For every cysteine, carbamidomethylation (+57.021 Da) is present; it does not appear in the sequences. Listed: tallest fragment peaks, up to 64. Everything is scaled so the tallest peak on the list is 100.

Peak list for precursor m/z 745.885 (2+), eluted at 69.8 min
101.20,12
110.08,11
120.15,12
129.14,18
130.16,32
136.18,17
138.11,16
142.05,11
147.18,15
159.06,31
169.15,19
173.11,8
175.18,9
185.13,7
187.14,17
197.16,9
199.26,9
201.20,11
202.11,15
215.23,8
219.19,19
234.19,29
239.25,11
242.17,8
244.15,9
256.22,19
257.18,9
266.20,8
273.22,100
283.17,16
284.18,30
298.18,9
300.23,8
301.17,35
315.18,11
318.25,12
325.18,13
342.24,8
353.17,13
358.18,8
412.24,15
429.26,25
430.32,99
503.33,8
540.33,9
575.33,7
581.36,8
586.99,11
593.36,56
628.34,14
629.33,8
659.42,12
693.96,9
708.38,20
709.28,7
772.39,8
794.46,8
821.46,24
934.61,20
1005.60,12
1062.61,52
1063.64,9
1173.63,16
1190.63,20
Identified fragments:
| m/z | ion |
|---|---|
| 147.18 | y1 +K |
| 234.19 | y2 +S |
| 430.32 | y4 +PV |
| 593.36 | y5 +Y |
| 708.38 | y6 +D |
| 821.46 | y7 +L |
| 934.61 | y8 +L |
| 1005.60 | y9 +A |
| 503.33 | y9²⁺ |
| 1062.61 | y10 +G |
| 1190.63 | y11 +Q |
| 301.17 | b2 +NW |
| 429.26 | b3 +Q |
| 129.14 | y1-H2O |
| 130.16 | y1-NH3 |
| 575.33 | y5-H2O |
| 1173.63 | y11-NH3 |
| 283.17 | b2-H2O |
| 284.18 | b2-NH3 |
| 412.24 | b3-NH3 |
| 540.33 | b5-NH3 |
| 273.22 | a2 |
| 136.18 | Imm-Y |
| 159.06 | Imm-W |
| 709.28 | y6 iso1 |
| 1063.64 | y10 iso1 |
Likeliest peptide: NWQGALLDYPVSK (firm, 99%)
Explained intensity: 63%
Neutral mass: 1489.755 Da
Residues the ladder does not order: N1-W2, P10-V11

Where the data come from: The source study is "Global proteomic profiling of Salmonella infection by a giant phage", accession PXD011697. The sample: organism: Salmonella enterica serovar Typhimurium; material: cells; medium: M9CA medium with glucose. The proteins underwent trypsin digestion. Instrument used: Orbitrap Fusion Lumos. The fragment scans are low resolution (about ±0.5 m/z).